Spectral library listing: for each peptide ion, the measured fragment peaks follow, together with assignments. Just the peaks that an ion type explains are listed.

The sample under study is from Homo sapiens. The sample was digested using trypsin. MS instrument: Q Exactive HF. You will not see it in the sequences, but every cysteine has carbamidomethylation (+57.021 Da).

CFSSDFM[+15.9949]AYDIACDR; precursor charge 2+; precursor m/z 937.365
(280.111 100) a2
(983.425 48) y8
(634.299 39) y5
(308.106 37) b2
(175.119 35) y1
(749.323 33) y6
(521.211 31) y4
(395.138 27) b3
(912.382 27) y7
(1502.612 23) y13-CH4SO
(136.076 18) Imm-Y
(1415.587 18) y12-CH4SO
(450.175 17) y3
(133.043 16) a1
(1130.454 15) y9
(1566.626 14) y13
(1066.464 13) y9-CH4SO
(464.162 9) b4-H2O
Probability correct: 99%

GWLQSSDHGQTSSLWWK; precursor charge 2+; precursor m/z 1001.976
(159.091 100) Imm-W
(333.192 88) y2
(244.108 79) b2
(519.271 42) y3
(1484.689 32) b14
(1670.768 30) b15
(1092.545 28) y9
(357.190 26) b3
(147.113 25) y1
(1518.694 22) y13
(1229.600 19) y10
(1466.664 18) b14-H2O
(242.151 15) int LQ
(216.114 14) a2
(1432.657 14) y12 M+1
(911.396 13) b8
(1096.479 13) b10
(373.166 12) int WW
(1431.665 12) y12
(907.469 11) y7
(1353.577 10) b13-H2O
(316.166 10) y2-NH3
(201.123 9) int SL
(1642.759 9) a15
(719.386 9) y5
(883.403 9) a8
(1344.620 8) y11
(880.420 8) y15^2+
(993.470 8) parent-NH3^2+
(632.357 8) y4
(806.419 8) y6
(1629.729 7) y14-NH3
(1653.705 7) b15-NH3
(345.171 7) int WW-CO
(1456.679 7) a14
(1371.608 6) b13
(315.179 6) y2-H2O
Probability correct: 99%